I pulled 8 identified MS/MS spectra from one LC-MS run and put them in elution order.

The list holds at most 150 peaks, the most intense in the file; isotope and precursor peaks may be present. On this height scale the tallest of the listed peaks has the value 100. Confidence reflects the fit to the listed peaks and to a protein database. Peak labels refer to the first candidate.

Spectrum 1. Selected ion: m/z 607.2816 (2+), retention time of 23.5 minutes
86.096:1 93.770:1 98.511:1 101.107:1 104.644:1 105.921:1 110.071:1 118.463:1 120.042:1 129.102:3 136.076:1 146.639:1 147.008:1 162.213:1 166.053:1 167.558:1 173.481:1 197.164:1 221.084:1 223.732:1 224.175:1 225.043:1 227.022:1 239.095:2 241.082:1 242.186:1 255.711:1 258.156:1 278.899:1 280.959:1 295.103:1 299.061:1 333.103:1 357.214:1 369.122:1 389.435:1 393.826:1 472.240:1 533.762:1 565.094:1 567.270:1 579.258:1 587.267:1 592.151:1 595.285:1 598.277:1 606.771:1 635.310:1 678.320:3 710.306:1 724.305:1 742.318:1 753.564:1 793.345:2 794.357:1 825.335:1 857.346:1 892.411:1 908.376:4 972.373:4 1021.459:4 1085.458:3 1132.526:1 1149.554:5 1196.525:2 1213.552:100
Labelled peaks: {"166.053": "y1 +M(ox)", "579.258": "y4 +QER", "742.318": "y5 +Y", "857.346": "y6 +D", "972.373": "y7 +D", "1085.458": "y8 +L", "242.186": "b2 +KL", "357.214": "b3 +D", "472.240": "b4 +D", "635.310": "b5 +Y", "892.411": "b7 +QE", "258.156": "y2-CH4SO", "678.320": "y5-CH4SO", "724.305": "y5-H2O", "793.345": "y6-CH4SO", "908.376": "y7-CH4SO", "1021.459": "y8-CH4SO", "224.175": "b2-H2O", "101.107": "a1", "598.277": "precursor-H2O(2+)", "1213.552": "precursor", "86.096": "Imm-L/I", "136.076": "Imm-Y"}
Candidates:
* KLDDYQERM(ox) (90%)
Calculated mass: 1212.5445 Da
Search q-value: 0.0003
Protein match: Caprin-1 (CAPRIN1, Q14444)
Position in protein: 74-82
Stretches of unproven order: Q6-E7

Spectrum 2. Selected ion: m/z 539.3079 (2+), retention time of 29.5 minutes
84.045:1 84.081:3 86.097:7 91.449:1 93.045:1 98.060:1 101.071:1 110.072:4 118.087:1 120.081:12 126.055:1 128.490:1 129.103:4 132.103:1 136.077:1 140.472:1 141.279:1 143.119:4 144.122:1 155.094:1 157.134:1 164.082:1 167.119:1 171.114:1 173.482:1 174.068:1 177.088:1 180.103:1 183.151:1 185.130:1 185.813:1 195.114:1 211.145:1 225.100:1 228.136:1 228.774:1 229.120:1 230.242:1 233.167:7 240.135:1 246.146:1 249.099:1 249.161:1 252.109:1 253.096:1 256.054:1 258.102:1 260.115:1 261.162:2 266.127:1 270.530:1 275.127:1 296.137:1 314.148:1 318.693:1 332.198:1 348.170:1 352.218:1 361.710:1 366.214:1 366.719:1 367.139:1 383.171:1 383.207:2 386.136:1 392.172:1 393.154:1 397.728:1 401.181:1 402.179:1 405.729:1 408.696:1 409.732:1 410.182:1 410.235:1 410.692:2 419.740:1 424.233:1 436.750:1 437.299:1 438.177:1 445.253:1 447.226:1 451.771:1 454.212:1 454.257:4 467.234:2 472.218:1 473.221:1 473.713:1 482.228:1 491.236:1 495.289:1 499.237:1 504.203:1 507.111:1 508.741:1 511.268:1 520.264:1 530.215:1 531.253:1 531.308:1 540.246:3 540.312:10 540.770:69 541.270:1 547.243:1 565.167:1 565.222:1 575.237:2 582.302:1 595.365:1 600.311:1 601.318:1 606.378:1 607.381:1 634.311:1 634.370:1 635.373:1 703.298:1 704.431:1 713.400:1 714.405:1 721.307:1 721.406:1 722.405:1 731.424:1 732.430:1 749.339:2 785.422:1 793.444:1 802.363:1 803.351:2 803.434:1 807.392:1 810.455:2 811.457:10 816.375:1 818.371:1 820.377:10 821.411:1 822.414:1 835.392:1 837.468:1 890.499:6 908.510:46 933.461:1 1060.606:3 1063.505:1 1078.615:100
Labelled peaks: {"177.088": "y2 +SA", "314.148": "y3 +H", "401.181": "y4 +S", "472.218": "y5 +A", "600.311": "y6 +K", "713.400": "y7 +L", "810.455": "y8 +P", "405.729": "y8(2+)", "454.257": "y9(2+) +P", "171.114": "b2 +GL", "296.137": "y3-H2O", "383.171": "y4-H2O", "454.212": "y5-H2O", "582.302": "y6-H2O", "445.253": "y9-H2O(2+)", "143.119": "a2", "84.081": "Imm-K-NH3", "86.097": "Imm-L/I", "110.072": "Imm-H", "144.122": "a2 isotope", "473.221": "y5 isotope", "714.405": "y7 isotope"}
Candidates:
* GLPPLKASHSA (90%)
Calculated mass: 1076.5978 Da
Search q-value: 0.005
Protein match: ATP-dependent RNA helicase DHX15 (DHX15, O43143)
Position in protein: 73-83
Stretches of unproven order: G1-L2, S10-A11

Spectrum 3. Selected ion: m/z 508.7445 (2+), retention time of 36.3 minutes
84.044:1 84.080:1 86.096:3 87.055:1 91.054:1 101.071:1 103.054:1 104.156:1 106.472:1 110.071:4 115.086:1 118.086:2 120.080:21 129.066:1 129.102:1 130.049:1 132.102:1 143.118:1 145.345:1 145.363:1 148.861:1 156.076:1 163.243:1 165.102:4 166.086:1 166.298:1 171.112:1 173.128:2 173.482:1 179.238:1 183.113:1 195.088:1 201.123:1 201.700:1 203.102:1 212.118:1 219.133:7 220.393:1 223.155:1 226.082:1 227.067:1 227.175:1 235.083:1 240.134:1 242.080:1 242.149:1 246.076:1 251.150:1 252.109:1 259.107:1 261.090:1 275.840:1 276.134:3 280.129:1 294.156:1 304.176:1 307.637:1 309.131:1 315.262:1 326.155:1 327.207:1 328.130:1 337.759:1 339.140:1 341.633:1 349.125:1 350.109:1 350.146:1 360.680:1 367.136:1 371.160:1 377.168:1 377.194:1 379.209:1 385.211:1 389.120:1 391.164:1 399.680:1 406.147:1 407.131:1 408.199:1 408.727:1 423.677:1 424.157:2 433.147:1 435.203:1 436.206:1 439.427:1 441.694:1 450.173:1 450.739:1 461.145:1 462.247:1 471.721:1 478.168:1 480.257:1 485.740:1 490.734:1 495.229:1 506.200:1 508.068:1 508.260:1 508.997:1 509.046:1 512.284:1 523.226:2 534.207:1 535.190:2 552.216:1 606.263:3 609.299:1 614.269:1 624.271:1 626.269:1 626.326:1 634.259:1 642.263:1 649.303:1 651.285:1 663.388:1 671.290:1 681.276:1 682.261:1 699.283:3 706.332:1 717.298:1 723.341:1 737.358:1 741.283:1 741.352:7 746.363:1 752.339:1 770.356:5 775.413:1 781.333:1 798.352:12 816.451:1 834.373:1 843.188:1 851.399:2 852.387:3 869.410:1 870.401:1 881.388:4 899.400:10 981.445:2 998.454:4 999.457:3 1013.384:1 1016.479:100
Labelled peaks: {"118.086": "y1 +V", "219.133": "y2 +T", "512.284": "y5 +HGV", "626.326": "y6 +N", "741.352": "y7 +D", "869.410": "y8 +Q", "276.134": "b2 +FQ", "391.164": "b3 +D", "642.263": "b5 +NH", "699.283": "b6 +G", "350.146": "b6(2+)", "798.352": "b7 +V", "399.680": "b7(2+)", "899.400": "b8 +T", "201.123": "y2-H2O", "609.299": "y6-NH3", "723.341": "y7-H2O", "851.399": "y8-H2O", "852.387": "y8-NH3", "259.107": "b2-NH3", "681.276": "b6-H2O", "682.261": "b6-NH3", "341.633": "b6-NH3(2+)", "781.333": "b7-NH3", "881.388": "b8-H2O", "441.694": "b8-NH3(2+)", "614.269": "a5", "671.290": "a6", "770.356": "a7", "1016.479": "precursor", "294.156": "internal HGV", "309.131": "internal NHG", "367.136": "internal DNH", "408.199": "internal NHGV", "424.157": "internal DNHG", "84.044": "Imm-Q-NH3", "87.055": "Imm-N", "101.071": "Imm-Q", "110.071": "Imm-H", "120.080": "Imm-F"}
Candidates:
* FQDNHGVTV (99%)
Calculated mass: 1015.4723 Da
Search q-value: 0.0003
Protein match: Rho guanine nucleotide exchange factor TIAM2 (TIAM2, Q8IVF5)
Position in protein: 816-824
Stretches of unproven order: none

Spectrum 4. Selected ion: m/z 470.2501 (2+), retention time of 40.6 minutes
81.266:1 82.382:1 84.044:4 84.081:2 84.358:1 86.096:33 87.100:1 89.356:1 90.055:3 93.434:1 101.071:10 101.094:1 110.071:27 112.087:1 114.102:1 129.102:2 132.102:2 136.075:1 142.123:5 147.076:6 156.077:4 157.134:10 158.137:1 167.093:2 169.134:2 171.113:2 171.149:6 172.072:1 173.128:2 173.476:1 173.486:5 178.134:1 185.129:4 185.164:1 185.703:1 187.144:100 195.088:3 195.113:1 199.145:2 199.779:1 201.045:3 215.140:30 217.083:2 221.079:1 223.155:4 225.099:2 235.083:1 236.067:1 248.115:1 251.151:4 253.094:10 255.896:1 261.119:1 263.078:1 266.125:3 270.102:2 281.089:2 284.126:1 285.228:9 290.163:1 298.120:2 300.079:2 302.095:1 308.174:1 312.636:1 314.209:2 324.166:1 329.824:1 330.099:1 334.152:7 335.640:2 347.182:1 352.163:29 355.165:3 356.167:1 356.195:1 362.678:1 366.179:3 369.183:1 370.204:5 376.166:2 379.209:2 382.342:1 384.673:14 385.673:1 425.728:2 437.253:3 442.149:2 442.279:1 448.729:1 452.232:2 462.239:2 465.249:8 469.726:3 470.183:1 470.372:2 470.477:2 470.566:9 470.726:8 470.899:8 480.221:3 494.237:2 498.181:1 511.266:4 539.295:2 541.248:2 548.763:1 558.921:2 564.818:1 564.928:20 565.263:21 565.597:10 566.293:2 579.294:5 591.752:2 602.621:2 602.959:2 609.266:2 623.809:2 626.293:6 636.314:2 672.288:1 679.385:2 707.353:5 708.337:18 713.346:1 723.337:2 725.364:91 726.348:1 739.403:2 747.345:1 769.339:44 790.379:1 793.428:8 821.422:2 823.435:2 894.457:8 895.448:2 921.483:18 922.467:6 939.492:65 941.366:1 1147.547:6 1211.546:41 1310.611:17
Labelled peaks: {"90.055": "y1 +A", "147.076": "y2 +G", "261.119": "y3 +N", "511.266": "y5 +HI", "626.293": "y6 +D", "725.364": "y7 +V", "215.140": "b2 +TI", "314.209": "b3 +V", "566.293": "b5 +DH", "679.385": "b6 +I", "793.428": "b7 +N", "425.728": "b8(2+) +G", "356.195": "y4-H2O", "494.237": "y5-NH3", "609.266": "y6-NH3", "707.353": "y7-H2O", "708.337": "y7-NH3", "821.422": "y8-NH3", "187.144": "a2", "939.492": "precursor", "172.072": "internal NG", "223.155": "internal HI-CO", "225.099": "internal DH-CO", "251.151": "internal HI", "253.094": "internal DH", "352.163": "internal VDH", "366.179": "internal DHI", "465.249": "internal IVDH", "480.221": "internal DHIN", "86.096": "Imm-L/I", "110.071": "Imm-H", "87.100": "Imm-L/I isotope"}
Candidates:
* TIVDHINGA (99%)
Calculated mass: 938.4821 Da
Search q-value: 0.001
Protein match: Nucleotidyltransferase MB21D2 (MB21D2, Q8IYB1)
Position in protein: 166-174
Stretches of unproven order: T1-I2

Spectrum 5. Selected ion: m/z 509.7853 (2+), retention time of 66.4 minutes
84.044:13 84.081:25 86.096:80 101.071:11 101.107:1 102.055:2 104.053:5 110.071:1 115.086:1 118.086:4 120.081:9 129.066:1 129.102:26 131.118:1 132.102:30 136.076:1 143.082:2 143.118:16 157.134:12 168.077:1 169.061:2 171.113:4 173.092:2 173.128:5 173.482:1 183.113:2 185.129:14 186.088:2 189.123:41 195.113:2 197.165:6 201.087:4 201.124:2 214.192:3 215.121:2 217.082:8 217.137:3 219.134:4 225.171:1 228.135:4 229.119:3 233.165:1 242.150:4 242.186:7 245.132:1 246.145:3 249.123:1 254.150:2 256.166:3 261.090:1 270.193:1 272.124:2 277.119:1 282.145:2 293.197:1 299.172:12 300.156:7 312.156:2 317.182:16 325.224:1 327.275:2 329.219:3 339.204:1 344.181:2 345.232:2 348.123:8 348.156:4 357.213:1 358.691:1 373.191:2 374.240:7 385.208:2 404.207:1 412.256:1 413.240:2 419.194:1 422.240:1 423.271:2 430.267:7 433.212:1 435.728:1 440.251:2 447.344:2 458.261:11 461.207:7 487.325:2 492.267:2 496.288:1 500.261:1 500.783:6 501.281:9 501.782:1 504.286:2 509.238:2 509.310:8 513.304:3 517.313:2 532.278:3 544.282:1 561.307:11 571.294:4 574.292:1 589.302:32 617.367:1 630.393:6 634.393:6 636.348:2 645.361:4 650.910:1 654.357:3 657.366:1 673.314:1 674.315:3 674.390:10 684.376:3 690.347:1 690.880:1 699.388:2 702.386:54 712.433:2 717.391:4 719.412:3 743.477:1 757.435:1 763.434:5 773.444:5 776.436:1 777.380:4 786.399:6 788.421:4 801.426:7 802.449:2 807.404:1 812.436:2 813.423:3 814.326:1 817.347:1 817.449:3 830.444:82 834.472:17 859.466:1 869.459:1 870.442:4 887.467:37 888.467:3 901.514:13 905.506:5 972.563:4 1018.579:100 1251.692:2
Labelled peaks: {"132.102": "y1 +L", "189.123": "y2 +G", "317.182": "y3 +Q", "430.267": "y4 +I", "561.307": "y5 +M", "690.347": "y6 +E", "777.380": "y7 +S", "242.186": "b2 +KI", "329.219": "b3 +S", "458.261": "b4 +E", "589.302": "b5 +M", "702.386": "b6 +I", "830.444": "b7 +Q", "887.467": "b8 +G", "171.113": "y2-H2O", "299.172": "y3-H2O", "300.156": "y3-NH3", "412.256": "y4-H2O", "413.240": "y4-NH3", "544.282": "y5-NH3", "440.251": "b4-H2O", "571.294": "b5-H2O", "684.376": "b6-H2O", "812.436": "b7-H2O", "813.423": "b7-NH3", "869.459": "b8-H2O", "870.442": "b8-NH3", "435.728": "b8-NH3(2+)", "101.107": "a1", "214.192": "a2", "674.390": "a6", "802.449": "a7", "859.466": "a8", "500.783": "precursor-H2O(2+)", "173.128": "internal IS-CO", "183.113": "internal IS-H2O", "186.088": "internal QG", "201.124": "internal IS", "217.082": "internal SE", "217.137": "internal MI-CO", "242.150": "internal IQ", "245.132": "internal MI", "261.090": "internal EM", "348.123": "internal SEM", "373.191": "internal MIQ", "461.207": "internal ISEM", "84.044": "Imm-E-H2O", "84.081": "Imm-K-NH3", "86.096": "Imm-L/I", "101.071": "Imm-Q", "102.055": "Imm-E", "104.053": "Imm-M", "888.467": "b8 isotope"}
Candidates:
* KISEMIQGL (99%)
Calculated mass: 1017.5529 Da
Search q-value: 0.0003
Protein match: Integrator complex subunit 7 (INTS7, Q9NVH2)
Position in protein: 179-187
Stretches of unproven order: K1-I2
Likely co-fragmented peptide: LAAEFLKQV/2 at m/z 509.80, with y1 118.086, b2 185.129, y2 246.145, b3 256.166, y3 374.240, b4 385.208, y4 487.325, b5 532.278, y5 634.393, b6 645.361, y6 763.434, y7 834.472, b8 901.514, y8 905.506

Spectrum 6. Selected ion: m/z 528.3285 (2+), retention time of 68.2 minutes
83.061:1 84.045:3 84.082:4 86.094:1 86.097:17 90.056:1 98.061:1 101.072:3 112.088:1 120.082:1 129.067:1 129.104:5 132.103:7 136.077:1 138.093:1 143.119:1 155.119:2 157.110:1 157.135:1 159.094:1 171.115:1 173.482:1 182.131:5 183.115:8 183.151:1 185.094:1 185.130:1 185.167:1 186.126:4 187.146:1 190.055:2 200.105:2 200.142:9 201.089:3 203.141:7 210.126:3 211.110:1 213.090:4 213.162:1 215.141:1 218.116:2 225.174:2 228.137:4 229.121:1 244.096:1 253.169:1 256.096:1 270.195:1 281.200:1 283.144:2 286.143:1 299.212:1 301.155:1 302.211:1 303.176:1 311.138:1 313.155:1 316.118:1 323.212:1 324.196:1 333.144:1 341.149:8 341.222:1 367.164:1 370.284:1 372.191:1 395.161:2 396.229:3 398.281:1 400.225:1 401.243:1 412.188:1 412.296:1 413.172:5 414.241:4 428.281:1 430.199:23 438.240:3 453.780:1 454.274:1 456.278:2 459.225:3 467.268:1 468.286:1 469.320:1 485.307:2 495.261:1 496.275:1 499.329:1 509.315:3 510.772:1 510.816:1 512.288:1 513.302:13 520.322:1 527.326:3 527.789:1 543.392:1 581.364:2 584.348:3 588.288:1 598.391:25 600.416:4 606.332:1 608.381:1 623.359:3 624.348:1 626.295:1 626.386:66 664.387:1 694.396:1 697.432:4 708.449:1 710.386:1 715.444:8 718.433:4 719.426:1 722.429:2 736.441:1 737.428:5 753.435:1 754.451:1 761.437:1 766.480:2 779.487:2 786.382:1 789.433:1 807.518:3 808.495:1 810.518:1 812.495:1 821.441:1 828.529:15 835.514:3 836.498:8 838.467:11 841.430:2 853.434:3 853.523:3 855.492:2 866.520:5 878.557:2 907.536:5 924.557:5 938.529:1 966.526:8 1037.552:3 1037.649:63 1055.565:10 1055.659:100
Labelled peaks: {"132.103": "y1 +L", "203.141": "y2 +A", "302.211": "y3 +V", "543.392": "y5 +KI", "600.416": "y6 +G", "715.444": "y7 +D", "828.529": "y8 +L", "228.137": "b2 +QV", "341.222": "b3 +L", "754.451": "b7", "853.523": "b8 +V", "924.557": "b9 +A", "185.130": "y2-H2O", "697.432": "y7-H2O", "810.518": "y8-H2O", "210.126": "b2-H2O", "211.110": "b2-NH3", "323.212": "b3-H2O", "324.196": "b3-NH3", "438.240": "b4-H2O", "495.261": "b5-H2O", "623.359": "b6-H2O", "624.348": "b6-NH3", "736.441": "b7-H2O", "737.428": "b7-NH3", "835.514": "b8-H2O", "836.498": "b8-NH3", "907.536": "b9-NH3", "453.780": "b9-H2O(2+)", "454.274": "b9-NH3(2+)", "101.072": "a1", "200.142": "a2", "1055.659": "precursor", "286.143": "internal LDG", "299.212": "internal GKI", "301.155": "internal DGK", "398.281": "internal GKIV", "412.296": "internal KIVA", "414.241": "internal LDGK", "84.045": "Imm-Q-NH3", "84.082": "Imm-K-NH3", "86.097": "Imm-L/I"}
Candidates:
* QVLDGKIVAL (99%)
Calculated mass: 1054.6386 Da
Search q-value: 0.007
Protein match: Homologous-pairing protein 2 homolog (PSMC3IP, Q9P2W1)
Position in protein: 87-96
Stretches of unproven order: Q1-V2, K6-I7
Likely co-fragmented peptide: RLWGIPDQA/2 at m/z 528.29, with y1 90.056, y2 218.116, b2 270.195, y3 333.144, y4 430.199, b3 456.278, b4 513.302, b5 626.386, y7 786.382, b7 838.467, b8 966.526

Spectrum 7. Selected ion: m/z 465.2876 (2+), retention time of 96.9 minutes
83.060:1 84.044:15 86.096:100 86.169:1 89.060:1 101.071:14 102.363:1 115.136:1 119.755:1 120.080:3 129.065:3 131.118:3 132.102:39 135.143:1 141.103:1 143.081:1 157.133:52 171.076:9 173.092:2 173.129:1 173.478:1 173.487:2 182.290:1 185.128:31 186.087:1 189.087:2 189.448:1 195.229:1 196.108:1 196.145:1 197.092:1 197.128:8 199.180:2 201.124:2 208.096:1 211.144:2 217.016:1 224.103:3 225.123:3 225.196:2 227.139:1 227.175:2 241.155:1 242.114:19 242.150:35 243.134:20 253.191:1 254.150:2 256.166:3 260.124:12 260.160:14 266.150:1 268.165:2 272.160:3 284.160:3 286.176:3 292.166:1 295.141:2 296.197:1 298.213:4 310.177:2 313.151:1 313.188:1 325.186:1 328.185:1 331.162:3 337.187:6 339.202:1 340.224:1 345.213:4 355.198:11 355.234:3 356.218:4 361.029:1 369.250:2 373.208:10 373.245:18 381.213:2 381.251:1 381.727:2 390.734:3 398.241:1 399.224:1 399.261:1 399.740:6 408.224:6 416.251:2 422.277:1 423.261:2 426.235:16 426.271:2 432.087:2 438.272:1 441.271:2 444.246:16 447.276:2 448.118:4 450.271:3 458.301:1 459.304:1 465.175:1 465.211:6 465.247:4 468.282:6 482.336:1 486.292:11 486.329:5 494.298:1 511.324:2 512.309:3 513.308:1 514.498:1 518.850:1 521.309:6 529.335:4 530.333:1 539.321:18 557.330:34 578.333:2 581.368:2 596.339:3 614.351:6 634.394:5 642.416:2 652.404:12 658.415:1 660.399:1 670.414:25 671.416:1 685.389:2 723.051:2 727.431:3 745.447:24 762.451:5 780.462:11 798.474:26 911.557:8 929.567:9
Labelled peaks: {"132.102": "y1 +L", "260.160": "y2 +Q", "373.245": "y3 +L", "486.329": "y4 +L", "658.415": "y6 +TA", "745.447": "y7 +S", "185.128": "b2 +AL", "272.160": "b3 +S", "373.208": "b4 +T", "444.246": "b5 +A", "557.330": "b6 +L", "670.414": "b7 +L", "798.474": "b8 +Q", "242.150": "y2-H2O", "243.134": "y2-NH3", "355.234": "y3-H2O", "356.218": "y3-NH3", "727.431": "y7-H2O", "254.150": "b3-H2O", "355.198": "b4-H2O", "426.235": "b5-H2O", "539.321": "b6-H2O", "652.404": "b7-H2O", "780.462": "b8-H2O", "157.133": "a2", "345.213": "a4", "416.251": "a5", "529.335": "a6", "642.416": "a7", "929.567": "precursor", "171.076": "internal ST-H2O", "173.092": "internal TA", "173.129": "internal LS-CO", "189.087": "internal ST", "199.180": "internal LL-CO", "201.124": "internal LS", "227.175": "internal LL", "242.114": "internal STA-H2O", "260.124": "internal STA", "268.165": "internal TAL-H2O", "286.176": "internal TAL", "298.213": "internal ALL", "399.261": "internal TALL", "426.271": "internal ALLQ", "84.044": "Imm-Q-NH3", "86.096": "Imm-L/I", "101.071": "Imm-Q", "530.333": "a6 isotope", "671.416": "b7 isotope"}
Candidates:
* ALSTALLQL (99%)
Calculated mass: 928.5593 Da
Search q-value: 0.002
Protein match: Ribonucleoprotein PTB-binding 1 (RAVER1, Q8IY67)
Position in protein: 375-383
Stretches of unproven order: A1-L2

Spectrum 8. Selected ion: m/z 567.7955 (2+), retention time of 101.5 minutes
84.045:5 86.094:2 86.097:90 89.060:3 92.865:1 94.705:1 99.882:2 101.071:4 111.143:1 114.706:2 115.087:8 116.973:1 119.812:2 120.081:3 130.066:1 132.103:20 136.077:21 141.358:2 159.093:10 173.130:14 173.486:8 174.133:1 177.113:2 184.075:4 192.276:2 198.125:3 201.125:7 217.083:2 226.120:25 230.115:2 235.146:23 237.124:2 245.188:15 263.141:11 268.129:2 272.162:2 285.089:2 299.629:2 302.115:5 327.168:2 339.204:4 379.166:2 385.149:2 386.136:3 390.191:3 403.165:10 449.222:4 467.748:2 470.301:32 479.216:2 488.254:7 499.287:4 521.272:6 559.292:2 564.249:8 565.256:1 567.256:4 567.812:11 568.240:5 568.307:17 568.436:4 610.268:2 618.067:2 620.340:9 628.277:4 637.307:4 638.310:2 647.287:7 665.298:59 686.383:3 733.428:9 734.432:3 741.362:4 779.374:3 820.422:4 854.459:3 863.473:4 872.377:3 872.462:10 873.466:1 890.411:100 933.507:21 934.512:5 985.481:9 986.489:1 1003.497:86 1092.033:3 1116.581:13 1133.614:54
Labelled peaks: {"132.103": "y1 +L", "245.188": "y2 +I", "470.301": "y4 +PQ", "686.383": "y6 +DT", "872.462": "y7 +W", "263.141": "b2 +YV", "449.222": "b3 +W", "564.249": "b4 +D", "665.298": "b5 +T", "890.411": "b7 +PQ", "1003.497": "b8 +I", "647.287": "b5-H2O", "985.481": "b8-H2O", "235.146": "a2", "637.307": "a5", "559.292": "precursor-NH3(2+)", "198.125": "internal PQ-CO", "217.083": "internal DT", "226.120": "internal PQ", "302.115": "internal WD", "327.168": "internal TPQ", "339.204": "internal PQI", "403.165": "internal WDT", "84.045": "Imm-Q-NH3", "86.097": "Imm-L/I", "101.071": "Imm-Q", "136.077": "Imm-Y", "159.093": "Imm-W", "565.256": "b4 isotope", "638.310": "a5 isotope", "873.466": "y7 isotope", "986.489": "b8-H2O isotope"}
Candidates:
* YVWDTPQIL (99%)
Calculated mass: 1133.5757 Da
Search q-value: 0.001
Protein match: Nebulin (NEB, P20929)
Position in protein: 6313-6321
Stretches of unproven order: Y1-V2, P6-Q7

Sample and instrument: The material is from Homo sapiens. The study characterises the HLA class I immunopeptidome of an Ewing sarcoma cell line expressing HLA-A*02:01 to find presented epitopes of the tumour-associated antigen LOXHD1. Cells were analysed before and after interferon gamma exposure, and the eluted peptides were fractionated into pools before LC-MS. Protease treatment was omitted before the peptides were measured. MS/MS acquired on Orbitrap Fusion.